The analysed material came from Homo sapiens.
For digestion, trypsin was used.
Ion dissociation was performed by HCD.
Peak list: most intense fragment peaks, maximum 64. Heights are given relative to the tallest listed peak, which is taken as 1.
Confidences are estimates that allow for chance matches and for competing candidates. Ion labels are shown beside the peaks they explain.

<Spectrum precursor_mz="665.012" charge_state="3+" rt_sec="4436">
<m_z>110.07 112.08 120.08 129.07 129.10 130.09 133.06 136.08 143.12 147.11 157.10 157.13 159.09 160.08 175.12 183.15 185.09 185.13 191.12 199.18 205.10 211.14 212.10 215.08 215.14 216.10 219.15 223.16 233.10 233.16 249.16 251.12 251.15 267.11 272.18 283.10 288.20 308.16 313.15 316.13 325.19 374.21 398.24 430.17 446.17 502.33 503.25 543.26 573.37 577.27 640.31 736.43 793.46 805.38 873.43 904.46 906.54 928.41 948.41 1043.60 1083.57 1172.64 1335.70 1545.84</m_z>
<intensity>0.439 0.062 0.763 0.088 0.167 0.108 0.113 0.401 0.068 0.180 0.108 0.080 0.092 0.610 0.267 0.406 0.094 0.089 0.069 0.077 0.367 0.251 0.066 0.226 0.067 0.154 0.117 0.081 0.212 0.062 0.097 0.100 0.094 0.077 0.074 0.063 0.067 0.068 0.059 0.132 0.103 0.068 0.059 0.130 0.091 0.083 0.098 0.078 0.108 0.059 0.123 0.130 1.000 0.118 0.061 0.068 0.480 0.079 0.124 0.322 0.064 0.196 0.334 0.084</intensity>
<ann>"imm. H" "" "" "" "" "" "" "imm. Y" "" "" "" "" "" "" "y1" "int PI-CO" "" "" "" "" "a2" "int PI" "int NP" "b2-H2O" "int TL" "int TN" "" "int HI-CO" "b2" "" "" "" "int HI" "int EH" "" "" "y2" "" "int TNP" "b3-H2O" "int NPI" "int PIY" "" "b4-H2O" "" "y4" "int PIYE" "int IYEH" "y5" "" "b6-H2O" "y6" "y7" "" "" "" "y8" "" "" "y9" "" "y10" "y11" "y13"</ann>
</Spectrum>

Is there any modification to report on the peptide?
No, there is none to report.

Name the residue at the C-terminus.
That is arginine (R).

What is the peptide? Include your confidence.
MTTNPIYEHIGYATLLR (prob. 99%)

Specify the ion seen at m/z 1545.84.
At m/z 1545.84: y13, corresponding to the last 13 residues (PIYEHIGYATLLR), charge 1+.

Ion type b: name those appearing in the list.
b2.

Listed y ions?
y1, y2, y4, y5, y6, y7, y8, y9, y10, y11 and y13.